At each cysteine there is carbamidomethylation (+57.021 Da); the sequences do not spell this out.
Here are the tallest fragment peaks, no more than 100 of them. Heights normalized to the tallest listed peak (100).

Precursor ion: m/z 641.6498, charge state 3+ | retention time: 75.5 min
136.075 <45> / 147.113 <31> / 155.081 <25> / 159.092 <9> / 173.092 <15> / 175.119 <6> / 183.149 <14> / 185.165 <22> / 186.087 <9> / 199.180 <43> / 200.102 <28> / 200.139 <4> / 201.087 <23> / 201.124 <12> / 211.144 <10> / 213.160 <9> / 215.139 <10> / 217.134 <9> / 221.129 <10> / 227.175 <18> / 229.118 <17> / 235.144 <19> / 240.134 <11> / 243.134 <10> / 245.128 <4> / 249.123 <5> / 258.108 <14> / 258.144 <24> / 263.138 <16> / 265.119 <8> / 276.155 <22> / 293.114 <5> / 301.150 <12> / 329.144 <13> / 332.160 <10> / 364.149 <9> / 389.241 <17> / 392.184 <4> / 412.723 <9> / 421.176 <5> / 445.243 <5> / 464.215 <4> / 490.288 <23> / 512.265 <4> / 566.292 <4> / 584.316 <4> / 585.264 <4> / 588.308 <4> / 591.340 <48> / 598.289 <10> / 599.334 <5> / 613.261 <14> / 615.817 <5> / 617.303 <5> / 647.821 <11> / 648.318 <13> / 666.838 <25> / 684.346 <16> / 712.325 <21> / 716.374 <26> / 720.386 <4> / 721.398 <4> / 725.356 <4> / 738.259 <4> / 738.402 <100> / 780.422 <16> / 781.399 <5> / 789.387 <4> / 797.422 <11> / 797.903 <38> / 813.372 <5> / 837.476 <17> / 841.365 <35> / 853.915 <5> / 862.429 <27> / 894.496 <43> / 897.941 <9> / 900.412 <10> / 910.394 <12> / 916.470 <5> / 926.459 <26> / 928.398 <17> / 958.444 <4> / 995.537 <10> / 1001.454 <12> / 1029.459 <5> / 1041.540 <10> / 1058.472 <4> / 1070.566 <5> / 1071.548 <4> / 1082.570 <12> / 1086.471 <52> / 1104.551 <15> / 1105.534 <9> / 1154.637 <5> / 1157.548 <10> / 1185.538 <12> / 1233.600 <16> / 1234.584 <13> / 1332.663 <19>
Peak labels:
| m/z | ion |
|---|---|
| 147.113 | y1 |
| 276.155 | y2 |
| 389.241 | y3 |
| 490.288 | y4 |
| 591.340 | y5 |
| 738.402 | y6 |
| 837.476 | y7 |
| 894.496 | y8 |
| 995.537 | y9 |
| 1082.570 | y10 |
| 1233.600 | y11 |
| 617.303 | y11++ |
| 1332.663 | y12 |
| 666.838 | y12++ |
| 716.374 | y13++ |
| 797.903 | y14++ |
| 862.429 | y15++ |
| 897.941 | y16++ |
| 926.459 | y17++ |
| 200.102 | b3 |
| 329.144 | b4 |
| 841.365 | b8 |
| 928.398 | b9 |
| 1029.459 | b10 |
| 1086.471 | b11 |
| 1185.538 | b12 |
| 258.144 | y2-H2O |
| 720.386 | y6-H2O |
| 789.387 | y14-NH3++ |
| 853.915 | y15-NH3++ |
| 910.394 | b9-H2O |
| 301.150 | a4 |
| 813.372 | a8 |
| 900.412 | a9 |
| 1001.454 | a10 |
| 1058.472 | a11 |
| 1157.548 | a12 |
| 173.092 | AE-CO internal |
| 201.087 | AE internal |
| 215.139 | TI internal |
| 221.129 | FT-CO internal |
| 235.144 | YV-CO internal |
| 243.134 | IE internal |
| 249.123 | FT internal |
| 258.108 | GAE internal |
| 263.138 | YV internal |
| 265.119 | EY-CO internal |
| 293.114 | EY internal |
| 364.149 | AEY internal |
| 392.184 | EYV internal |
| 136.075 | imm(Y) |
Interpretation: AGAEYVVESTGVFTTIEK, carrying a sodium ion in place of a proton (+21.982 Da) at an undetermined site
Conf.: fairly high, 90%
From protein: Glyceraldehyde-3-phosphate dehydrogenase (100118170, A0A7M7QU19) | Taxon: Nasonia vitripennis | Precursor neutral mass: 1921.928 Da

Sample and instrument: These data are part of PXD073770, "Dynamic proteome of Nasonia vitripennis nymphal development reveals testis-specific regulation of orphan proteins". Source organism: Nasonia vitripennis. The proteins underwent trypsin digestion. Note that the instrument was Q Exactive HF.